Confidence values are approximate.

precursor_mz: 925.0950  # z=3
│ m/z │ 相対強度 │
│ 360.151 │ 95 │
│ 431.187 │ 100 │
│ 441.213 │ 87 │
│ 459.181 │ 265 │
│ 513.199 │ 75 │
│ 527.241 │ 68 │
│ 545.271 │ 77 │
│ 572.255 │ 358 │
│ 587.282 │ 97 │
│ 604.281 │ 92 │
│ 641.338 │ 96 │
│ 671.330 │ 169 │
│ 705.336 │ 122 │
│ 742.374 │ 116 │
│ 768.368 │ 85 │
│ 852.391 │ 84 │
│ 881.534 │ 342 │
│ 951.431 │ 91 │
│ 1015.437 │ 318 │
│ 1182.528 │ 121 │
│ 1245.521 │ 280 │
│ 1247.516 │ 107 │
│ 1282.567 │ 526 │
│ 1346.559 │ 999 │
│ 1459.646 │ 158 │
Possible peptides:
#1 DDVELVAVNDPFITTEYM[Oxidation]TYM[Oxidation]FK, probability 99%
Mods: oxidation on M18 and oxidation on M21 | Calculated monoisotopic mass: 2772.2550 Da | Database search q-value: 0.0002 | Neutral mass: 2772.263 Da | Order not shown by the fragments: D1-E4, V8-D10, P11-F12, T15-E16, Y17-M18, M21-K23
Peak labels:
y3	441.213
y4	604.281
y5	705.336
y7	1015.437
y9	1245.521
y10	1346.559
y11	1459.646
y13^2	852.391
b4	459.181
b5	572.255
b6	671.330
b7	742.374
y7-CH4SO	951.431
y10-CH4SO	1282.567

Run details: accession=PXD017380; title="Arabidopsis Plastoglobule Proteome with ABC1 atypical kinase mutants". The sample material stems from Arabidopsis thaliana. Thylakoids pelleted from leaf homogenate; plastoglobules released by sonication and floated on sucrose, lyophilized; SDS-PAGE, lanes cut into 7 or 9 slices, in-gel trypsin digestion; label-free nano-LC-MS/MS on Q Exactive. Sample details: strain: Col-0; time: 2.5 weeks growth; medium: soil, 16 hour photoperiod. Digestion was done with trypsin. The instrument in this experiment was Q Exactive.